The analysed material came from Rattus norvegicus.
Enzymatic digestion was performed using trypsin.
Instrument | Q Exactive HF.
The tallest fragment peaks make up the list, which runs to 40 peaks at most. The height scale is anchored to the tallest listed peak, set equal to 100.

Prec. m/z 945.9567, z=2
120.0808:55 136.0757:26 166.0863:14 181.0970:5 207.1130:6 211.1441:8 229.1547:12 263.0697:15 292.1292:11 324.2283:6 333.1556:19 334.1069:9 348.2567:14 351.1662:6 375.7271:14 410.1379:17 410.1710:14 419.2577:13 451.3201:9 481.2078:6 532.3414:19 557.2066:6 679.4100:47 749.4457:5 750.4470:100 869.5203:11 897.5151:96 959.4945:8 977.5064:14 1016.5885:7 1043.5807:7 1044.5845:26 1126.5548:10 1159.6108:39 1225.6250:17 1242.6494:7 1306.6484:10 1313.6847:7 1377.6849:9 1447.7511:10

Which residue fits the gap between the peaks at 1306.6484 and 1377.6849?
The residue matching the gap of 71.0365 is alanine (A), residue mass 71.0371.

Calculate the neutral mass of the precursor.
1889.899 Da, which is the difference m/z − 1.00728 multiplied by 2.

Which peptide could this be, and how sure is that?
(+304.21)-NLFAFFDM(+15.99)AYQGF (prob. 99%)

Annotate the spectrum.
166.09: y1, 351.17: y3, 419.26: b1, 532.34: b2, 679.41: b3, 750.45: b4, 897.52: b5, 1044.58: b6, 1159.61: b7, 1306.65: b8, 1377.68: b9, 333.16: y3-18, 1242.65: b8-64, 1313.68: b9-64, 869.52: a5, 1016.59: a6, 263.07: int(DM(+15.99)), 292.13: int(YQ), 334.11: int(DM(+15.99)A), 410.14: int(FDM(+15.99)), 410.17: int(FFD), 481.21: int(AFFD), 557.21: int(FFDM(+15.99)), 120.08: imm. F, 136.08: imm. Y

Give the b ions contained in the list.
b1, b2, b3, b4, b5, b6, b7, b8 and b9.

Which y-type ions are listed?
y1 and y3.